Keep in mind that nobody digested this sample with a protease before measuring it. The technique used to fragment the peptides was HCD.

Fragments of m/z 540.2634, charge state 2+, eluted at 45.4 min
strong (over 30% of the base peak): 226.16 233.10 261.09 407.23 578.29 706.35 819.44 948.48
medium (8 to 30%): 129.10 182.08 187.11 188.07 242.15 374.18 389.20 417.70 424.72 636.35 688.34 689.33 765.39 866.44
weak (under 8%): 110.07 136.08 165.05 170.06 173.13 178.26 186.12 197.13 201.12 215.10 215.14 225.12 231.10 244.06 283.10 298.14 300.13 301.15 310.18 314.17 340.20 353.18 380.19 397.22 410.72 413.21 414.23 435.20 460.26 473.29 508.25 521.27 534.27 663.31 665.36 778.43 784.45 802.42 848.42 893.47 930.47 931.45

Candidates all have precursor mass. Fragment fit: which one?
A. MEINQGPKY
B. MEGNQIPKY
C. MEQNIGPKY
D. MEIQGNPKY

Option D. Matched b and y ions stand at 8 for A, 6 for B, 6 for C and 10 for D.

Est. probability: 99%
Peak labels: 261.09 b2, 819.44 y7, 233.10 a2, 226.16 int. PK, 407.23 y3, 706.35 y6, 578.29 y5, 948.48 y8, 689.33 y6-NH3, 242.15 int. IQ, 182.08 y1, 374.18 b3, 310.18 y2, 930.47 y8-H2O, 136.08 immonium Y, 413.21 int. IQGN, 521.27 y4, 340.20 int. NPK, 300.13 int. QGN, 931.45 y8-NH3, 397.22 int. GNPK